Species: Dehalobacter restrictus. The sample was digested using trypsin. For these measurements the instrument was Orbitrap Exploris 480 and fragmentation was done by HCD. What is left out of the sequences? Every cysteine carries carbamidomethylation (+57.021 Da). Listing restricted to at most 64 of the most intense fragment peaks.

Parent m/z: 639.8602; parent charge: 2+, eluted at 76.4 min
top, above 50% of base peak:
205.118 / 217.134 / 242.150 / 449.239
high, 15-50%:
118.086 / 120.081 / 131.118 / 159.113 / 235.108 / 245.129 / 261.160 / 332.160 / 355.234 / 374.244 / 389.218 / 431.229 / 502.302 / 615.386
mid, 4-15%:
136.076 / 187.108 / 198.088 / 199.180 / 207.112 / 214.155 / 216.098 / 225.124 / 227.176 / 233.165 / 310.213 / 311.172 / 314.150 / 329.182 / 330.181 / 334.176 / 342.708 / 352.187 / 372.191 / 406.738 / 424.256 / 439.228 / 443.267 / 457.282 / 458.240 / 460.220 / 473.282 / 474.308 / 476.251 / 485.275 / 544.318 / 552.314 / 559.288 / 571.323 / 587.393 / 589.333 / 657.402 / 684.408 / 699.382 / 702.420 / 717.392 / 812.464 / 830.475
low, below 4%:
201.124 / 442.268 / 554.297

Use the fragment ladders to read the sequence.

The precursor ion (m/z 639.8602, charge 2+) has a neutral mass of 1277.706 Da.

y fragments, read from the C-terminus, starting with one water and one proton (19.018):
y1 118.086: +99.068 = V
y2 205.118: +87.032 = S
y3 352.187: +147.069 = F
y4 449.239: +97.052 = P
Last y ion to whole peptide (MH+): 829.47 = residues not identified by this step

b fragments, read from the N-terminus, starting with one proton (1.007):
b2 242.150: +241.143 = a gap that fits L/I + Q (order open)
b3 355.234: +113.084 = L/I
b4 502.302: +147.068 = F
b5 615.386: +113.084 = L/I
b6 702.420: +87.034 = S
b7 830.475: +128.055 = Q

Result: (241.143 Da)LFLSQPFSV, incomplete where a mass is shown. Read L as L or I.

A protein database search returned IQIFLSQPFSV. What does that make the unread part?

The gap of 241.143 is IQ, calculated 241.143.
Peptide mass: 1277.702 Da (calculated).

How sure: confident
Peak annotations: {"242.15": "b2", "217.13": "internal PF-CO", "449.24": "y4", "205.12": "y2", "245.13": "internal PF", "355.23": "b3", "502.30": "b4", "332.16": "internal PFS", "120.08": "immonium F", "261.16": "internal IF", "431.23": "y4-H2O", "615.39": "b5", "118.09": "y1", "235.11": "internal FS", "389.22": "internal QIF", "374.24": "internal IFL", "233.17": "internal IF-CO", "225.12": "b2-NH3", "311.17": "internal LSQ-H2O", "830.48": "b7", "187.11": "y2-H2O", "314.15": "internal PFS-H2O", "214.16": "a2", "684.41": "b6-H2O", "474.31": "a4", "216.10": "internal SQ", "559.29": "y5-H2O", "476.25": "internal FLSQ", "352.19": "y3", "329.18": "internal LSQ", "812.46": "b7-H2O", "702.42": "b6", "207.11": "internal FS-CO", "485.28": "b4-NH3", "334.18": "y3-H2O", "587.39": "a5", "460.22": "internal SQPF", "198.09": "internal SQ-H2O", "201.12": "internal LS"}